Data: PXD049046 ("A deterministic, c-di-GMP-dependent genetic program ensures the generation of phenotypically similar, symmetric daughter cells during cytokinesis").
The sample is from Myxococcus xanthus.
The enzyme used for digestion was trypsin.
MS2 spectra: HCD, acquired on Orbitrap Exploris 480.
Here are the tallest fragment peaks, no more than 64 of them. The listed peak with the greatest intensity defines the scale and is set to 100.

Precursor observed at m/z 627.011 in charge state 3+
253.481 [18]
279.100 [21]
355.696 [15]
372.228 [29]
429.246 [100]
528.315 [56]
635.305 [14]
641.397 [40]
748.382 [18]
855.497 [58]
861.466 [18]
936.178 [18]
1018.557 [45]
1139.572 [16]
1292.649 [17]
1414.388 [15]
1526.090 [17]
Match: VSYDLGILYDVLVGPQK (secure)
Modified residues: none | Molecular formula: C88H139N19O26 | Intensity explained: 81% | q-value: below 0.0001 | Source protein: Uncharacterized protein (HNV28_10790, A0A7Y4MQF2) | Precursor neutral mass: 1878.011 Da | Order not fixed by the main ion series: V1-G6, P15-K17
Annotation: internal YD (279.100), y3 (372.228), y4 (429.246), y5 (528.315), b6 (635.305), y6 (641.397), b7 (748.382), y8 (855.497), b8 (861.466), y9 (1018.557), b10 (1139.572)